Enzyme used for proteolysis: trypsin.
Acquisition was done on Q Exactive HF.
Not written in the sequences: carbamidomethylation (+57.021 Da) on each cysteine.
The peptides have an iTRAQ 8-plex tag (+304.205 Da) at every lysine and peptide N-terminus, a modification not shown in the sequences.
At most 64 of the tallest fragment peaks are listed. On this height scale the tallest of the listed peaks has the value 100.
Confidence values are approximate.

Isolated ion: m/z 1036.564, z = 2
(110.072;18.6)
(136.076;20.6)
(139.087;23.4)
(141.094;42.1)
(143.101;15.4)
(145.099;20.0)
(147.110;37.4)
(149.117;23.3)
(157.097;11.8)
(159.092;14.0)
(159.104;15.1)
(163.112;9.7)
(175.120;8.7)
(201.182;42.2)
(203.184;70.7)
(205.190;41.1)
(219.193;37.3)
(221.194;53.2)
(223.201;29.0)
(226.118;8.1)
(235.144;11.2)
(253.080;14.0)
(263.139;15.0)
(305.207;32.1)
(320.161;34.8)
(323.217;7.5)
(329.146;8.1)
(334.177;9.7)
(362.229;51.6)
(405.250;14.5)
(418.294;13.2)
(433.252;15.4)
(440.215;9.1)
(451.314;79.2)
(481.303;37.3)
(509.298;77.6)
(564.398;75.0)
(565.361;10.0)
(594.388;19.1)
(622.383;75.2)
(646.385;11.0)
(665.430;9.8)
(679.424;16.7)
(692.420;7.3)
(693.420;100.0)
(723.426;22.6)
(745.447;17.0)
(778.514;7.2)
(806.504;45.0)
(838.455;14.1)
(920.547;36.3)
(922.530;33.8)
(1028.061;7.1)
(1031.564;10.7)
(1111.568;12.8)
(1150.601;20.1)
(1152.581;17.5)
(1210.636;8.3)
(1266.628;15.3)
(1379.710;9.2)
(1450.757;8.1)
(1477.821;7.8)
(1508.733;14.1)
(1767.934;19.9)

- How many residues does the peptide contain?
  13 residues.

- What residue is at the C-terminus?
  Lysine, K.

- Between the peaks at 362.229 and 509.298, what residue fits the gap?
  Here the gap is 147.069, a match for phenylalanine (F) with its residue mass of 147.068.

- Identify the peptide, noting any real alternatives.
  GFLAINN(deam)DGWDLK, 85%

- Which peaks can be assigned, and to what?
  451.314 y1, 564.398 y2, 679.424 y3, 922.530 y5, 1152.581 y7, 1266.628 y8, 1379.710 y9, 1450.757 y10, 362.229 b1, 509.298 b2, 622.383 b3, 693.420 b4, 806.504 b5, 920.547 b6, 1150.601 b8, 1508.733 b11, 481.303 a2, 594.388 a3, 665.430 a4, 778.514 a5, 1028.061 parent-NH3²⁺, 159.092 imm W

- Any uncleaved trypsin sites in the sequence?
  Zero.